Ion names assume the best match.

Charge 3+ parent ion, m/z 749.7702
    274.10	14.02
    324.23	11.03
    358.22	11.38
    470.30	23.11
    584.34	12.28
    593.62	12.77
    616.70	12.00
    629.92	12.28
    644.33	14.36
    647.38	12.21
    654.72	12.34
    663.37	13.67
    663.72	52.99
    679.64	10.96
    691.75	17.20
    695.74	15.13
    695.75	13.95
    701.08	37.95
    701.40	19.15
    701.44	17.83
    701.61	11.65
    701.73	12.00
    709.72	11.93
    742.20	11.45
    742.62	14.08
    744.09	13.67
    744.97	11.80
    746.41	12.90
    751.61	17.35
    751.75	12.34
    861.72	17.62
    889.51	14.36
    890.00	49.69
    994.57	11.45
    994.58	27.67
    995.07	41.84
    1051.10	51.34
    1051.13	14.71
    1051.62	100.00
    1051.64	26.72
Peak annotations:
ion	m/z
y(4)	470.30
b(3)	274.10
b(15)^2+	889.51
b(17)^2+	994.57
b(18)^2+	1051.10
b(6)-H2O	644.33
prec-NH3^3+	744.09
Match: SADLKFRIKQKGEYLPLLQ, 60%

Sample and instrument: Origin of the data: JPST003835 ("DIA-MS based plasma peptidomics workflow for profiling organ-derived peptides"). The sample material stems from Mus musculus. Sample details: material: liver; extract: endogenous peptide extract. Protease treatment was omitted before the peptides were measured. What were the spectra measured on? timsTOF HT.